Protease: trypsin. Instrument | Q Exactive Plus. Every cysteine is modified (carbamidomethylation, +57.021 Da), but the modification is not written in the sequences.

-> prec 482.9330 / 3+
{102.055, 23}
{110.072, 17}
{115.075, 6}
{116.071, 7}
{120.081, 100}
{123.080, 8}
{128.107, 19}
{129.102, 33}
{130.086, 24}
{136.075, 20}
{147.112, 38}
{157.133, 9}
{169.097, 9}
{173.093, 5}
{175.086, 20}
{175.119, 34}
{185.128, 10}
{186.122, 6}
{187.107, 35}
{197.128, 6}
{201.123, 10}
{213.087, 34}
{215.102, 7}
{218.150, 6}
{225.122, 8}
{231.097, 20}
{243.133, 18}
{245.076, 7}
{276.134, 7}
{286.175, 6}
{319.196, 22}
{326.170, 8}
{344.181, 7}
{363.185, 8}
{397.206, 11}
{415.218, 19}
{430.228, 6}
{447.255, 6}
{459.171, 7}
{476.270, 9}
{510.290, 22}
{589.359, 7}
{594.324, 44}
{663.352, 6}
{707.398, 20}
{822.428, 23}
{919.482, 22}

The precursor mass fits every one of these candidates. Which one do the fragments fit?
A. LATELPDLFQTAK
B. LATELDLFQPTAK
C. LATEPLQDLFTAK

Best fit: A

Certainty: 99%
Peaks accounted for: {"imm. F": 120.081, "y5": 594.324, "y1": 147.112, "int. PD": 213.087, "y1-H2O": 129.102, "y1-NH3": 130.086, "imm. E": 102.055, "y7": 822.428, "b5-H2O": 510.290, "y8": 919.482, "y3": 319.196, "y6": 707.398, "int. TE": 231.097, "b4": 415.218, "int. EL": 243.133, "b4-H2O": 397.206, "b2": 185.128, "y2-NH3": 201.123, "a2": 157.133, "int. LPD": 326.170, "int. EL-H2O": 225.122, "int. FQ": 276.134, "int. TEL": 344.181, "y2": 218.150, "b3": 286.175, "y4": 447.255, "y4-NH3": 430.228, "int. AT": 173.093}